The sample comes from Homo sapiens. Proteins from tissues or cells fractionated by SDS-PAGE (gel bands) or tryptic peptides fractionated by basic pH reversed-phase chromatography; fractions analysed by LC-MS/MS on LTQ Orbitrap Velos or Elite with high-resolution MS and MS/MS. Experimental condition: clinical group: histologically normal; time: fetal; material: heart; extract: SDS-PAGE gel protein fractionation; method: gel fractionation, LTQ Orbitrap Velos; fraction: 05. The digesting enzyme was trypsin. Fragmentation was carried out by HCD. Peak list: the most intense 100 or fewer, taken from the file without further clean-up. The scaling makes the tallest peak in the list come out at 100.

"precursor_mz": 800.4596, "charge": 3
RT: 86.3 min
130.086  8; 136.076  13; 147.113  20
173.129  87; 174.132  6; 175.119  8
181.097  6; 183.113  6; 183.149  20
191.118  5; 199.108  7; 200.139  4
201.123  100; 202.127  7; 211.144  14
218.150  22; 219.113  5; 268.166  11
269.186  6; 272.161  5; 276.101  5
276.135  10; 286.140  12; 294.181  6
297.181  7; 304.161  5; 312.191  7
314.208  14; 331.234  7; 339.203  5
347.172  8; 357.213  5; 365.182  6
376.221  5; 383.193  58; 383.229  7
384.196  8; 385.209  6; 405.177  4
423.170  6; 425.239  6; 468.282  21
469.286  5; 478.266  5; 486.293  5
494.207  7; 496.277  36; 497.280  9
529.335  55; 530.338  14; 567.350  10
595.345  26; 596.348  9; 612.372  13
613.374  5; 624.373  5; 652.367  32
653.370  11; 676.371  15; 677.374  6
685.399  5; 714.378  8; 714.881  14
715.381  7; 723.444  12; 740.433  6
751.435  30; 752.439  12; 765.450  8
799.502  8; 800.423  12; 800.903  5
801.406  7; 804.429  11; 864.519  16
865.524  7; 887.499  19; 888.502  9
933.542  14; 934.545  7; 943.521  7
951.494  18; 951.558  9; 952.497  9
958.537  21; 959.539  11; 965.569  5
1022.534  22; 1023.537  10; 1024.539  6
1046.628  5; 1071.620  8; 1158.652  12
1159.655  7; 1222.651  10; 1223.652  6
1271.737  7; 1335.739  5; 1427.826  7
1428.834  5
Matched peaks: b2 201.123 | a2 173.129 | int(PLGD) 383.193 | y5 529.335 | int(PLGDL) 496.277 | int(PLGDLV) 595.345 | y9 1022.534 | y2 218.150 | y9-CH4SO 958.537 | y1 147.113 | y8-CH4SO 887.499 | y8 951.494 | y6 676.371 | y5 isotope 530.338 | b3 314.208 | y6-CH4SO 612.372 | int(LGD) 286.140 | y11-CH4SO 1158.652 | int(PLG) 268.166 | y7 804.429 | y9-CH4SO isotope 959.539 | y9 isotope 1023.537 | y11 1222.651 | y8-CH4SO isotope 888.502 | int(PLGDLV) isotope 596.348 | int(PLGDL) isotope 497.280 | y8 isotope 952.497 | int(PLGD) isotope 384.196 | y10-CH4SO 1071.620 | y1-NH3 130.086 | int(AFQ) 347.172 | int(AFQM(ox)) 494.207 | y3 331.234 | int(PTIA) 383.229 | y12-CH4SO 1271.737 | b2 isotope 202.127 | y14-CH4SO 1427.826 | y11-CH4SO isotope 1159.655 | int(PTI) 312.191 | int(PTI-H2O) 294.181 | y6 isotope 677.374 | int(FQM(ox)) 423.170 | a2 isotope 174.132 | b2-H2O 183.113 | y7-CH4SO 740.433 | y11 isotope 1223.652 | y9 2nd isotope 1024.539 | int(GDLV) 385.209 | y6-CH4SO isotope 613.374 | b10 965.569 | int(GVIS) 357.213 | b11-H2O 1046.628 | y14-CH4SO isotope 1428.834 | y12 1335.739 | int(SIA) 272.161 | y2-H2O 200.139
Likeliest peptide: SLIPLGDLVGVISIAFQM(ox)PTIAK (99%)
Cleavages seen: 13 of 22
Protein's organism: Homo sapiens
Observed mass: 2398.357 Da